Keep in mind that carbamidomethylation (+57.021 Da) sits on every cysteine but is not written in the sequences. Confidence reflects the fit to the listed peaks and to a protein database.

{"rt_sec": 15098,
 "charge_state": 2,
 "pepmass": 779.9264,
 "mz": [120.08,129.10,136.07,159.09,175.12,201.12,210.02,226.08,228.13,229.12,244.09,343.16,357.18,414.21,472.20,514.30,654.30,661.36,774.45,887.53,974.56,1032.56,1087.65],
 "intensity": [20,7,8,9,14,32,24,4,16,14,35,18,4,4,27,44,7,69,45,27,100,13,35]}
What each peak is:
- 175.12: y1 +R
- 514.30: y4 +PLE
- 661.36: y5 +F
- 774.45: y6 +I
- 887.53: y7 +L
- 974.56: y8 +S
- 1087.65: y9 +L
- 229.12: b2 +DL
- 343.16: b3 +N
- 472.20: b4 +E
- 201.12: a2
- 226.08: internal NE-H2O
- 228.13: internal LN
- 244.09: internal NE
- 357.18: internal LNE
- 120.08: F immonium
Matches: {"DLNELSLIFPLER": "99%"}
Mods: none
Formula: C71H115N17O22
Precursor mass error: -1.3 ppm
Bond coverage: 9 of 12
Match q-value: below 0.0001
Protein: Transcriptional factor-related protein (PP_0173, Q88RF7)
Position in protein: 74-86
Observed mass: 1557.838 Da
Order not fixed by the main ion series: D1-L2, P10-E12

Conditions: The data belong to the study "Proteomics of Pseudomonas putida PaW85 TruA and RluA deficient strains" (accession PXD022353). The sample derives from Pseudomonas putida KT2440. Sample details: strain: PaW85 (KT2440 isogenic); material: whole cells; genotype: wild type; medium: M9 glucose + casamino acids; time: mid-log phase. The peptides come from proteins digested with trypsin. The spectra were recorded on LTQ Orbitrap XL.